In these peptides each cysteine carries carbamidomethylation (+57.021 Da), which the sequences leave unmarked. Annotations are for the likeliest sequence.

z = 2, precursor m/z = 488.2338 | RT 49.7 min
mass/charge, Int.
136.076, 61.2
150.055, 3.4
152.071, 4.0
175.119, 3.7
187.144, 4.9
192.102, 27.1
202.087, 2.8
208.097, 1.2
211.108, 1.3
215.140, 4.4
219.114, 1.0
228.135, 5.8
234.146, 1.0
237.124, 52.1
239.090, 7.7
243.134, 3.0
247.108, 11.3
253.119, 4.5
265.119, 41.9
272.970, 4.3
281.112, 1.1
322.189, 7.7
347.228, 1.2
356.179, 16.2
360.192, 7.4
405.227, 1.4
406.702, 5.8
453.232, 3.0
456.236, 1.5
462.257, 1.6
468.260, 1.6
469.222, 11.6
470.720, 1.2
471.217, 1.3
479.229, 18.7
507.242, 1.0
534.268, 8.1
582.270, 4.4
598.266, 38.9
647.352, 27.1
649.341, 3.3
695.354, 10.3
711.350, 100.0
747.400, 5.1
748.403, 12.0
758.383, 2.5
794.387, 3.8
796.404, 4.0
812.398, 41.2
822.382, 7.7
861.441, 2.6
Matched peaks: imm. Y (136.076); y1 (175.119); internal-TL-CO (187.144); internal-TL (215.140); a2 (237.124); internal-LE (243.134); b2-H2O (247.108); b2 (265.119); y2 (322.189); y5^2+ (356.179); b3-H2O (360.192); y3-CH4SO (405.227); y6^2+ (406.702); parent-CH4SO^2+ (456.236); y3 (469.222); parent-H2O^2+ (479.229); b4 (507.242); y4-CH4SO (534.268); y4 (598.266); y5-CH4SO (647.352); y5 (711.350); y6-CH4SO (748.403); y6-H2O (794.387); y6 (812.398)
Rank 1: YTLEM(+15.99)FR, probability 99%
Modifications: oxidation on M5 | Molecular formula: C44H66N10O13S | Theoretical neutral mass: 974.4532 Da | Matched intensity: 81% | From protein: Tumor necrosis factor alpha-induced protein 3 (TNFAIP3, P21580) | Protein positions: 46-52 | Taxon: Homo sapiens | Observed mass: 974.453 Da | Residues the ladder does not order: none

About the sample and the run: Sample species: Homo sapiens. Digested with trypsin. Peptide fragmentation: HCD.